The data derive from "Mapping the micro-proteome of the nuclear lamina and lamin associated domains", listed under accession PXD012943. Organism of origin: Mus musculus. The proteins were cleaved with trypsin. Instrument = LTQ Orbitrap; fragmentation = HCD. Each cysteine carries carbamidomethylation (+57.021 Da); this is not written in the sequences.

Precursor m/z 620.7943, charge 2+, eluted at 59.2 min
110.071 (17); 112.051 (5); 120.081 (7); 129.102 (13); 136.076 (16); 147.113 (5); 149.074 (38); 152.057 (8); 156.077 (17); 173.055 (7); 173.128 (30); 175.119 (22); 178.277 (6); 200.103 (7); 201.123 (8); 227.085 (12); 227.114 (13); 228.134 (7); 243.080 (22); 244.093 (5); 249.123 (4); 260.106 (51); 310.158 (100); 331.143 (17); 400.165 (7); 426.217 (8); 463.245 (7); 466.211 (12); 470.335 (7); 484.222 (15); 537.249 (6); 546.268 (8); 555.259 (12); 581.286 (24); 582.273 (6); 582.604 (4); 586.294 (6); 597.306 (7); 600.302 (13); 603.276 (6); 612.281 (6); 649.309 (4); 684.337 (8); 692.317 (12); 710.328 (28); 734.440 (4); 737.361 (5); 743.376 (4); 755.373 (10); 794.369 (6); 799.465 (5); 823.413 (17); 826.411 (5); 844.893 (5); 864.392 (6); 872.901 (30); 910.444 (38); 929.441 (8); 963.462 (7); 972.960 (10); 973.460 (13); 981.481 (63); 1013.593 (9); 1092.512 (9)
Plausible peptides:
#1 MQASIEK[+226.0776]AH, very likely
Modifications: biotinylation on K7; Matched intensity: 43%; Backbone bonds with an ion: 7 of 8; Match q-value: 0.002; Source protein: Nucleophosmin (Npm1, Q5BL09); Observed mass: 1239.574 Da
Ion assignments:
156.077: y1
227.114: y2
581.286: y3
710.328: y4
823.413: y5
910.444: y6
981.481: y7
260.106: b2
331.143: b3
692.317: y4-H2O
963.462: y7-H2O
1092.512: y8-NH3
546.268: y8-H2O^2
243.080: b2-NH3
400.165: b4-H2O
612.281: precursor-NH3^2
537.249: EK[+226.0776]A-H2O internal
555.259: EK[+226.0776]A internal
597.306: IEK[+226.0776] internal
684.337: SIEK[+226.0776] internal
110.071: imm H